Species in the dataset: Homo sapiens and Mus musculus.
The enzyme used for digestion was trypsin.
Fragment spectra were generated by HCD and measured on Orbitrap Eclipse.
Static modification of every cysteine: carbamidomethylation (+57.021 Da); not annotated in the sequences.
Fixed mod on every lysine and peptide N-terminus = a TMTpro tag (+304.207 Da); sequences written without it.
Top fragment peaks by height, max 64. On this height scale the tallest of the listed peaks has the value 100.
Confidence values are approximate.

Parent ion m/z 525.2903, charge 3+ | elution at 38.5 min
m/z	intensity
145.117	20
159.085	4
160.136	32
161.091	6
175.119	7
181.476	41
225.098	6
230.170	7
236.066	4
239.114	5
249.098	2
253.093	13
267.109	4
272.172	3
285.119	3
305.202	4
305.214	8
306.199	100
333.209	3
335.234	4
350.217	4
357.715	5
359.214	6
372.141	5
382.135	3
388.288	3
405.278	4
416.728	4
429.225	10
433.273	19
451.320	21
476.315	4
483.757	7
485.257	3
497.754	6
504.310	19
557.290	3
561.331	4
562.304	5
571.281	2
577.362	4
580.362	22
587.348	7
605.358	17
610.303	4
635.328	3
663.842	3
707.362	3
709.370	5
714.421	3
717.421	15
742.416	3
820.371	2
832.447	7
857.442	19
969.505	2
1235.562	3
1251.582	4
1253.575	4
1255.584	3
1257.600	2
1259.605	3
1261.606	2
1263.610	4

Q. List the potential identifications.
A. QATHDHEK [confident]

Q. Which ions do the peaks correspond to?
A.
mz,ion
580.362,y2
451.320,y1
504.310,b2
857.442,b5
433.273,b1
605.358,b3
717.421,y3
429.225,b5++
305.214,tag ion
832.447,y4
587.348,b3-H2O
497.754,b6++
359.214,y3++
476.315,a2
416.728,y4++
405.278,a1
577.362,a3
742.416,b4
714.421,a4
485.257,y5++
382.135,internal DHE
969.505,y5

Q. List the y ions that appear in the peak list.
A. y1, y2, y3, y4 and y5.

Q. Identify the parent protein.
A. High mobility group protein 20A (HMG20A, Q9NP66, Homo sapiens), residues 199 to 206; number of other genes with the same peptide: 1.

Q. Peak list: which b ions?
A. b1, b2, b3, b4, b5 and b6.

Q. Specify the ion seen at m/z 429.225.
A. m/z 429.225 represents b5++, namely the first 5 residues (QATHD), charge 2+.